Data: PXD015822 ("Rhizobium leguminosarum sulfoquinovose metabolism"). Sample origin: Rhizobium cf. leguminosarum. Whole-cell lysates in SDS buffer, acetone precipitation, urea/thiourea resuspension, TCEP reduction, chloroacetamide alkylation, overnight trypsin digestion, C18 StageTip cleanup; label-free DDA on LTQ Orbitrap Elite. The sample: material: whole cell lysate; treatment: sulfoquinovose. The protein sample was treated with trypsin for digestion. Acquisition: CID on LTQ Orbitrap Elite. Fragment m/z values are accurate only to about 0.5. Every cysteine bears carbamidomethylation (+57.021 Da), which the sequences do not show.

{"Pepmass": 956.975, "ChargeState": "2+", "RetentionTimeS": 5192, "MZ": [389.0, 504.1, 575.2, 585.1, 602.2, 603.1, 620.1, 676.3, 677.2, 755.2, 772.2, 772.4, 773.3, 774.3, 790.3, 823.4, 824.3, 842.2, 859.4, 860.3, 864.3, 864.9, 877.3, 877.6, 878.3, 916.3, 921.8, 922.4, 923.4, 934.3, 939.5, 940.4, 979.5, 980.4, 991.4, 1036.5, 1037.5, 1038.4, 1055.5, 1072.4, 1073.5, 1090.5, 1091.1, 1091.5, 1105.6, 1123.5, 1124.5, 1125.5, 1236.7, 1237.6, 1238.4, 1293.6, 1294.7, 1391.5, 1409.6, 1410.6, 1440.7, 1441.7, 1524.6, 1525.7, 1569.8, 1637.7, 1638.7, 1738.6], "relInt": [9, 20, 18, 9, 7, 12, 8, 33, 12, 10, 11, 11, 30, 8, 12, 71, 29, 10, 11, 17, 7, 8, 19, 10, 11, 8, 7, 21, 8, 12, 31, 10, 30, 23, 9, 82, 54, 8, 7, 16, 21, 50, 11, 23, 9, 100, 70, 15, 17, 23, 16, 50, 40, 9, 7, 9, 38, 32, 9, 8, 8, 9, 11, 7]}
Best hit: ANASEFGLSGGVFTADLTR
Confidence: 99%
Modified residues: none | Formula: C83H129N23O29 | Calculated monoisotopic mass: 1911.9327 Da | Intensity explained: 86% | Backbone bonds with an ion: 17 of 18 | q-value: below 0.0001
Annotation:
- y4, 504.1
- y5, 575.2
- y6, 676.3
- y7, 823.4
- y8, 922.4
- y9, 979.5
- y10, 1036.5
- y11, 1123.5
- y12, 1236.7
- y13, 1293.6
- y14, 1440.7
- y15, 1569.8
- y17²⁺, 864.9
- y18²⁺, 921.8
- b6, 620.1
- b7, 677.2
- b8, 790.3
- b9, 877.3
- b10, 934.3
- b11, 991.4
- b12, 1090.5
- b13, 1237.6
- b15, 1409.6
- b16, 1524.6
- b17, 1637.7
- b18, 1738.6
- y11-H2O, 1105.6
- y16-H2O, 1638.7
- b6-H2O, 602.2
- b6-NH3, 603.1
- b8-H2O, 772.4
- b8-NH3, 773.3
- b9-H2O, 859.4
- b9-NH3, 860.3
- b10-H2O, 916.3
- b12-H2O, 1072.4
- b12-NH3, 1073.5
- b15-H2O, 1391.5
- b8-NH3 iso1, 774.3
- y7 iso1, 824.3
- y8 iso1, 923.4
- y9 iso1, 980.4
- y10 iso1, 1037.5
- y11 iso1, 1124.5
- b13 iso1, 1238.4
- y13 iso1, 1294.7
- y14 iso1, 1441.7
- b16 iso1, 1525.7